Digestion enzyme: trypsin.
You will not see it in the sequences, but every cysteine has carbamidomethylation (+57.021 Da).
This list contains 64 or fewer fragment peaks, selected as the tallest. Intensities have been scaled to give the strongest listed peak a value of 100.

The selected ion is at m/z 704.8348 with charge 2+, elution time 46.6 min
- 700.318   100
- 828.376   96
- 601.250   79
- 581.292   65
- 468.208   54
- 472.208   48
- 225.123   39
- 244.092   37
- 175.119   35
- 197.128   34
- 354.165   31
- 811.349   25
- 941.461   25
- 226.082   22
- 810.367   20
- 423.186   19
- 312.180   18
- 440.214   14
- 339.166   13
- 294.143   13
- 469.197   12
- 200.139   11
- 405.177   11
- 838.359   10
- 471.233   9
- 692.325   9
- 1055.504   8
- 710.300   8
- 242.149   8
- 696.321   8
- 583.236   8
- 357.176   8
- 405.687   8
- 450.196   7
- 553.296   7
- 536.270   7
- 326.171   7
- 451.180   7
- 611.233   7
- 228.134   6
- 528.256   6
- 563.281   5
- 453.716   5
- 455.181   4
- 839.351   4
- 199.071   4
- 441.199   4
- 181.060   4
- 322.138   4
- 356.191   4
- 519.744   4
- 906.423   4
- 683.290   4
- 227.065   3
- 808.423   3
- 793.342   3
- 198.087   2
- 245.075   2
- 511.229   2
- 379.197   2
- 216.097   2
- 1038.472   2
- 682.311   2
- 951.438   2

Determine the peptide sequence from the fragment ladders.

The precursor m/z of 704.8348 at charge 2+ translates to a neutral mass of 1407.655 Da.

The y-ion series, read from the C-terminus, with a start of 19.018 (water plus a proton):
y1 175.119: +156.101 = R
y2 312.180: +137.061 = H
y3 472.208: +160.028 = C(+57.02)
y4 601.250: +129.042 = E
y5 700.318: +99.068 = V
y6 828.376: +128.058 = Q
y7 941.461: +113.085 = L/I
y8 1055.504: +114.043 = N
Delta (MH+ - last y): 353.16 = a gap that this step does not resolve

b ladder as read from the N-terminus, with a proton (1.007) as the base:
b 225.123: +224.116 = a gap that this step does not resolve
b 354.165: +129.042 = E
b 468.208: +114.043 = N
b 581.292: +113.084 = L/I
b 808.423: +227.131 = maybe A + R, or L/I + N, or Q + V; order not shown

What the steps support is [224.116 Da]ENLQVECHR; they leave the rest open. Mass does not tell L from I, so L stands for either.

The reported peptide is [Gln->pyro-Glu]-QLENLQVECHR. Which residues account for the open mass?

224.116: [Gln->pyro-Glu]-QL, 224.116 by calculation
Calculated mass 1407.656 Da; observed 1407.655 Da.

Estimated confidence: 99%
Peak annotations: 700.318 y5; 828.376 y6; 601.250 y4; 581.292 b5; 468.208 b4; 472.208 y3; 225.123 b2; 244.092 internal EN; 175.119 y1; 197.128 a2; 354.165 b3; 811.349 y6-NH3; 941.461 y7; 226.082 internal EN-H2O; 810.367 y6-H2O; 312.180 y2; 440.214 a4; 339.166 internal LEN-H2O; 200.139 internal NL-CO; 471.233 y7^2+; 692.325 b6-NH3; 1055.504 y8; 242.149 internal LQ; 696.321 parent-NH3^2+; 583.236 y4-H2O; 357.176 internal LEN; 405.687 y6-H2O^2+; 450.196 b4-H2O; 553.296 a5; 326.171 a3; 451.180 b4-NH3; 228.134 internal NL; 528.256 y8^2+; 563.281 b5-H2O; 455.181 y3-NH3; 356.191 internal NLQ; 519.744 y8-NH3^2+; 683.290 y5-NH3; 808.423 b7; 216.097 internal EN-CO; 1038.472 y8-NH3; 682.311 y5-H2O